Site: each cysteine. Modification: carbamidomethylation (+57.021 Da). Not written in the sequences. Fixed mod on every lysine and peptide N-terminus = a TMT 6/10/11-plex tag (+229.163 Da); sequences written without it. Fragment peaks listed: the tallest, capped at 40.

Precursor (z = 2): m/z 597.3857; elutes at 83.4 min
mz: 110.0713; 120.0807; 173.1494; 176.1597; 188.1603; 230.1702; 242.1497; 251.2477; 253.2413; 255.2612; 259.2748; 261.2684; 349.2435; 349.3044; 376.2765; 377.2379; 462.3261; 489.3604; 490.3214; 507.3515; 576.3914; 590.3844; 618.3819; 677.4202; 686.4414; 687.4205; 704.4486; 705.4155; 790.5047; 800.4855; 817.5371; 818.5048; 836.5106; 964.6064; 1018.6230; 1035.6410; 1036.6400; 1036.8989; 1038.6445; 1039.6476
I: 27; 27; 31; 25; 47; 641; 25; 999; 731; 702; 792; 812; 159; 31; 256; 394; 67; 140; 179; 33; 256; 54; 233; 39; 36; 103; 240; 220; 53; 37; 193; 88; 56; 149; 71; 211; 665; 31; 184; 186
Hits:
1. FLGASLK, almost certain, 98%
PTMs: only the fixed ones | Formula: C51[13C]8H98N10[15N]2O13 | Calculated mass: 1192.7585 Da | Intensity explained: 37% | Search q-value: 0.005 | Order not shown by the fragments: G3-A4
Assigned peaks:
120.0807  immonium F
230.1702  intact tag
242.1497  int LGA
349.2435  a1
376.2765  y1
377.2379  b1
462.3261  a2
489.3604  y2
490.3214  b2
576.3914  y3
590.3844  a4
618.3819  b4
677.4202  a5
686.4414  y5-H2O
687.4205  y5-NH3
704.4486  y5
705.4155  b5
790.5047  a6
800.4855  b6-H2O
817.5371  y6
818.5048  b6

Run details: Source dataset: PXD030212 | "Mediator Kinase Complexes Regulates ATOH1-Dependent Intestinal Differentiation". Species of origin: Mus musculus. Organoids lysed in NTEN buffer with protease/phosphatase inhibitors; immunoprecipitation with MED1, MED12, ARID1A or IgG on Protein A/G Dynabeads; TMT isobaric labelling; MS2 acquisition on Orbitrap Exploris 480. Enzymatic digestion was performed using trypsin. Instrument for these spectra: Orbitrap Exploris 480.